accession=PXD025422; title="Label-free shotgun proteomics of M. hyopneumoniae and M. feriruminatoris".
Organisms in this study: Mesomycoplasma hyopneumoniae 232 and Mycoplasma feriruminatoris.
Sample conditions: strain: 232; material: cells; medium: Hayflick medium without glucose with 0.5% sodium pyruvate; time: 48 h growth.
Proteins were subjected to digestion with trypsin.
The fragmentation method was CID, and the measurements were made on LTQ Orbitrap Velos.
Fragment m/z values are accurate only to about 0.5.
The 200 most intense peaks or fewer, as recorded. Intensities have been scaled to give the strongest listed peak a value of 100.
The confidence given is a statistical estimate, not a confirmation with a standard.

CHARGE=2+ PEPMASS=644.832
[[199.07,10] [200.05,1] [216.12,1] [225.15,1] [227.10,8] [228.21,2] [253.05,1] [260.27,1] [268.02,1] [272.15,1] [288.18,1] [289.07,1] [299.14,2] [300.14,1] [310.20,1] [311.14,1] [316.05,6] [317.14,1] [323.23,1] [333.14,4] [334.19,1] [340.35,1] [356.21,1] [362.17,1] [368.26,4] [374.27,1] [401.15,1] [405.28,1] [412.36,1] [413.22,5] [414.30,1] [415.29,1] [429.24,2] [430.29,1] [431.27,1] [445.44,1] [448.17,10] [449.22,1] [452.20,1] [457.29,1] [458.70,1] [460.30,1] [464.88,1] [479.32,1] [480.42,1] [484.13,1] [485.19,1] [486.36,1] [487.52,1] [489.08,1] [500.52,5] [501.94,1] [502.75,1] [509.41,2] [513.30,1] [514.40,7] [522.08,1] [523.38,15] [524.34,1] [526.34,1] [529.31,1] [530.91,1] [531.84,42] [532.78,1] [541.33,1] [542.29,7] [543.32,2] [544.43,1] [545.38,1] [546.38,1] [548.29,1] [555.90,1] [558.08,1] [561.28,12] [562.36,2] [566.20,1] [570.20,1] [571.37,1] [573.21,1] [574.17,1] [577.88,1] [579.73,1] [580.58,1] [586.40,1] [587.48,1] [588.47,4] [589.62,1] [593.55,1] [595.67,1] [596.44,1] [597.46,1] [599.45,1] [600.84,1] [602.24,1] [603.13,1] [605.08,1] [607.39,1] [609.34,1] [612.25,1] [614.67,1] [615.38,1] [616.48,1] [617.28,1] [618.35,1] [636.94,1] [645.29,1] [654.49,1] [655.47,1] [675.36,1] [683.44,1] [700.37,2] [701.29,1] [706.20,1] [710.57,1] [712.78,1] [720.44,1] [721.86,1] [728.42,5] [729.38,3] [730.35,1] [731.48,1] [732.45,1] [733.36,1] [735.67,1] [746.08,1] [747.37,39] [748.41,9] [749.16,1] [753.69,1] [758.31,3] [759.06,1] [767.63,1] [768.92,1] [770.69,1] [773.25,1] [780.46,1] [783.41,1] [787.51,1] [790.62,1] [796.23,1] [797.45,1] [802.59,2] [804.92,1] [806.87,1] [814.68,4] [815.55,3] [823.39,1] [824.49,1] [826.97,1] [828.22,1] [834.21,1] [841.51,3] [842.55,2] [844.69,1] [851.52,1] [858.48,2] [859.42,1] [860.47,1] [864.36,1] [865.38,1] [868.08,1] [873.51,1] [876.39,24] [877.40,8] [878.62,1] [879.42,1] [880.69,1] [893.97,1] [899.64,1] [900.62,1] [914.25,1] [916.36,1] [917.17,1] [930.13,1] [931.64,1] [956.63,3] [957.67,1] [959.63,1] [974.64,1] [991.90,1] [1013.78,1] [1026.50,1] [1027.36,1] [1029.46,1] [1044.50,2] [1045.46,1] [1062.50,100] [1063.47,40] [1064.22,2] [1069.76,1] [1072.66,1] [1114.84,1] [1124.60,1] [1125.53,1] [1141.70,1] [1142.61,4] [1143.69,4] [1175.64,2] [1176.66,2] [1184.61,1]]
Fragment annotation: 1062.50 is y8, 531.84 is y8 2+, 1063.47 is y8 iso1, 747.37 is y6, 876.39 is y7, 561.28 is y5, 448.17 is y4, 199.07 is a2, 748.41 is y6 iso1, 877.40 is y7 iso1, 227.10 is b2, 542.29 is b4, 514.40 is a4, 316.05 is y3-NH3, 728.42 is b5, 413.22 is b3, 588.47 is y9 2+, 1142.61 is b9, 333.14 is y3, 1143.69 is b9 iso1, 841.51 is b6, 956.63 is b7, 858.48 is y7-H2O, 562.36 is y5 iso1, 1175.64 is y9, 1044.50 is y8-H2O, 1176.66 is y9 iso1, 842.55 is b6 iso1, 859.42 is y7-H2O iso1, 449.22 is y4 iso1, 957.67 is b7 iso1, 414.30 is b3 iso1, 1045.46 is y8-H2O iso1
Proposed peptides:
  IIWEWIDGEK [firm, 99%]
Modifications: none; Molecular formula: C62H89N13O17; Backbone bonds with an ion: 8 of 9; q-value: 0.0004; Protein match: Pts system, lichenan-specific IIa component (licA, Q602A8); Position in protein: 83-92; Taxon: Mesomycoplasma hyopneumoniae